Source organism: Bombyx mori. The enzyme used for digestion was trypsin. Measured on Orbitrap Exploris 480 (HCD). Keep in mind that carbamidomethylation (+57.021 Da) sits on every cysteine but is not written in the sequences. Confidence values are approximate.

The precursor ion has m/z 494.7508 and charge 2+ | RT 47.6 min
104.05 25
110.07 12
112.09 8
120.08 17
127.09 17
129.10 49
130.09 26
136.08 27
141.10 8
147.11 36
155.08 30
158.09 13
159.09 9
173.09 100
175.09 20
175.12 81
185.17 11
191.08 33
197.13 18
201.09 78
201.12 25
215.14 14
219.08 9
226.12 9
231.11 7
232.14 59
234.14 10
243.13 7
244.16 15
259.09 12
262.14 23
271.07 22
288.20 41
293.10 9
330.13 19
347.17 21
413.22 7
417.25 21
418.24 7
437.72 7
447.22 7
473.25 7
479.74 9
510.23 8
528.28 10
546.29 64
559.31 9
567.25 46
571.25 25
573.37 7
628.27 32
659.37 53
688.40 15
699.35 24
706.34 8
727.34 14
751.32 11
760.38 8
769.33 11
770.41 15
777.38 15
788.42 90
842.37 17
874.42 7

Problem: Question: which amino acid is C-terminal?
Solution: Arginine, written R.

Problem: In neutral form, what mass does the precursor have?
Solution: 987.487 Da, where the mass equals 2 times (m/z − 1.00728).

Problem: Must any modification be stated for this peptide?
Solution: Modifications to report: none.

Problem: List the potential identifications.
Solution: AEEIEEIR (99%)

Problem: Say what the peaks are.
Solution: 112.09: R-17 immonium, 158.09: y1-17, 173.09: a2, 175.12: y1, 201.09: b2, 288.20: y2, 330.13: b3, 417.25: y3, 528.28: y4-18, 546.29: y4, 659.37: y5, 770.41: y6-18, 788.42: y6

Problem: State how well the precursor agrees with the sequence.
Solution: The expected m/z is 494.7509, making the error -0.2 ppm.

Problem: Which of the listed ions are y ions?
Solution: y1, y2, y3, y4, y5 and y6.

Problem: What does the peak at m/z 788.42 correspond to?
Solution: m/z 788.42 corresponds to y6, i.e. the last 6 residues (EIEEIR), charge 1+.